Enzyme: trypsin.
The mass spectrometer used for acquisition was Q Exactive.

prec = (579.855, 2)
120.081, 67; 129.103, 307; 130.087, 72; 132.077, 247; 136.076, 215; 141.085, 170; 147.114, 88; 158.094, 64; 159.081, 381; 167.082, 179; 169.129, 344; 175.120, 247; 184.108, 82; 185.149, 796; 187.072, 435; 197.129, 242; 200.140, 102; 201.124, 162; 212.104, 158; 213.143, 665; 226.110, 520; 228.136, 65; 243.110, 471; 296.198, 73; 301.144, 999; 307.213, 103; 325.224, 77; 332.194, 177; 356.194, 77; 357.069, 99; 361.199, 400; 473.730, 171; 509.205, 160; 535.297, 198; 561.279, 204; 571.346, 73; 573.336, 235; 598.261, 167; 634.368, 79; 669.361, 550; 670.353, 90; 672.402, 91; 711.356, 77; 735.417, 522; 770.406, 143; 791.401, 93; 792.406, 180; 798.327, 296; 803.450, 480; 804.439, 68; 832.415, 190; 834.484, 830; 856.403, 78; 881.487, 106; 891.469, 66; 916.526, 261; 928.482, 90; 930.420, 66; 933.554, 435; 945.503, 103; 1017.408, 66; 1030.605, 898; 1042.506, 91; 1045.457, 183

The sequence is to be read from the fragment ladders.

Precursor record: m/z 579.855 | charge 2+ | neutral mass 1157.695 Da.

Reading from the C-terminal end, the y series starts at water plus a proton (19.018):
y1 175.120: +156.102 = R
y 535.297: +360.177 = a gap, not read here
y 634.368: +99.071 = V
y 735.417: +101.049 = T
y 834.484: +99.067 = V
y 933.554: +99.070 = V
y 1030.605: +97.051 = P
Remainder from the last y ion to MH+: 128.10 = K

Partial sequence: KPVVTV[gap 360.177]R.

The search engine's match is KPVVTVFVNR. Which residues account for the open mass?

360.177: FVN, 360.180 by calculation
Its calculated mass is 1157.692 Da, and the precursor gives 1157.695.

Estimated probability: 99%
Peak labels: {"F immonium": 120.08, "y1-NH3": 158.09, "y1": 175.12, "internal PVV": 296.20, "b3-H2O": 307.21, "b3": 325.22, "y4": 535.30, "precursor-NH3++": 571.35, "y5": 634.37, "y6": 735.42, "y7": 834.48, "y8-NH3": 916.53, "y8": 933.55, "y9": 1030.61}
Another precursor seems to contribute: NQIMVLQGQK [z=2] - y1 147.11, b2 243.11, y3 332.19, b3 356.19, y5 573.34, y6 672.40, y7 803.45